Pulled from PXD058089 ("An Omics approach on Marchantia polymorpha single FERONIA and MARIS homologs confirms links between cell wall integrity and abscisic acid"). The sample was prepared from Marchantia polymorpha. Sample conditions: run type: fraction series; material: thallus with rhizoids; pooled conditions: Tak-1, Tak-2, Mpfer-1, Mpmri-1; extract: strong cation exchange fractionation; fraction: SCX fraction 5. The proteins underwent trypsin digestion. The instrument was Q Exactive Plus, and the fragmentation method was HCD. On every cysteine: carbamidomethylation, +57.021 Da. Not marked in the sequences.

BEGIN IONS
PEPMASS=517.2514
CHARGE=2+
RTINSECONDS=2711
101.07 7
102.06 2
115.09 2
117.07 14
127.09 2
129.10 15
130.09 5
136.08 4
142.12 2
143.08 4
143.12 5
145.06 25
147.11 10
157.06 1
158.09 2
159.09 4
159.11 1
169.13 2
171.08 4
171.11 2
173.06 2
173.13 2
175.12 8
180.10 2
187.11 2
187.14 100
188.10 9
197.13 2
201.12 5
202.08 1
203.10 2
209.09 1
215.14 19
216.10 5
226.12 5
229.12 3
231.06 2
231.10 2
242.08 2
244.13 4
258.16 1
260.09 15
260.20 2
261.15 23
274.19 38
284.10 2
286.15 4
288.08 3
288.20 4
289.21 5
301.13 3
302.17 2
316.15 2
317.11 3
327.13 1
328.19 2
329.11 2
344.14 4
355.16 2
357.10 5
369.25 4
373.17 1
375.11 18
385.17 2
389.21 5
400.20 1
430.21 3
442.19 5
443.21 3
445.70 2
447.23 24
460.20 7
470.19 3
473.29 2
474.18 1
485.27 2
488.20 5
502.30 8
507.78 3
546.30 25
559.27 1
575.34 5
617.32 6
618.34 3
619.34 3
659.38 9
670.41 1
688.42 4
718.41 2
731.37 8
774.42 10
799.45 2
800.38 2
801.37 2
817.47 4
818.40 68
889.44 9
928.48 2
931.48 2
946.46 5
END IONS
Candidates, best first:
1. SGDDIVWNK [very high, 99%]
Mods: none
Calculated mass: 1032.4876 Da
Mass error: +0.6 ppm
Fragment ions: y1 +K (147.11), y2 +N (261.15), y3 +W (447.23), y4 +V (546.30), y5 +I (659.38), y6 +D (774.42), y7 +D (889.44), y8 +G (946.46), b2 +SG (145.06), b3 +D (260.09), b4 +D (375.11), b5 +I (488.20), y1-H2O (129.10), y1-NH3 (130.09), y2-NH3 (244.13), y3-NH3 (430.21), b3-H2O (242.08), b4-H2O (357.10), b5-H2O (470.19), a2 (117.07), a5 (460.20), int(GDD) (288.08), int(DIV) (328.19), int(DDI) (344.14), int(VWN) (400.20), int(DDIV) (443.21), W immonium (159.09)
Probable second peptide in the scan: TLSNDLDVR (2+), giving y1 (175.12), b2 (215.14), y2 (274.19), b3 (302.17), y3 (389.21), y4 (502.30), y5 (617.32), y6 (731.37), y7 (818.40), y8 (931.48)